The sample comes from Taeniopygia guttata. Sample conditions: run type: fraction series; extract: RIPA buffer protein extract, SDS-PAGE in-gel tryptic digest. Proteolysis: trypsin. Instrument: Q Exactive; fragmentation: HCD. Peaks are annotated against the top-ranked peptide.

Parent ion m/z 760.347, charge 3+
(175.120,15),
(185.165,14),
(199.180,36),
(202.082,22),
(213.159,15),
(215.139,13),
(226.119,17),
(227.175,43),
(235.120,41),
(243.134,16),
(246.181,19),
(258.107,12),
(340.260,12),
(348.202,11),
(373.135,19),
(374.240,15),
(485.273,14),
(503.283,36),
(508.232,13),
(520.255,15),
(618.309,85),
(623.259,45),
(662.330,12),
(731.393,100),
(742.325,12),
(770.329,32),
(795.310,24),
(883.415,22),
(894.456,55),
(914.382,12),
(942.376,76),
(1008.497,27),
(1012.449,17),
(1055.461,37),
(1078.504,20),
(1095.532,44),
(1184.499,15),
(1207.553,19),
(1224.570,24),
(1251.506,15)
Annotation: {"y_6+": 731.39, "y_5+": 618.31, "b_8+": 942.38, "y_7+": 894.46, "PHLC[Carbamidomethyl]D internal": 623.26, "y_9+": 1095.53, "PH internal": 235.12, "b_9+": 1055.46, "y_4+": 503.28, "PHLC[Carbamidomethyl]DF internal": 770.33, "y_8+": 1008.50, "b_7+": 795.31, "y_10+": 1224.57, "SN internal": 202.08, "y_9-NH3+": 1078.50, "y_2+": 246.18, "DEQ internal": 373.14, "y_10-NH3+": 1207.55, "LE internal": 243.13, "y_3+": 374.24, "b_5+": 520.26, "b_10+": 1184.50, "y_4-H2O+": 485.27, "LE-CO internal": 215.14, "PHLC[Carbamidomethyl] internal": 508.23, "a_8+": 914.38, "EQ internal": 258.11, "PHL internal": 348.20}
Candidate sequences:
1. GDPHLC[Carbamidomethyl]DFLESNYLDEQVK - very high
Elemental formula: C99H147N25O35S
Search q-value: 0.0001
Source protein: Ferritin (LOC121468831, A0A674HIA4)
Species: Taeniopygia guttata
Precursor neutral mass: 2278.019 Da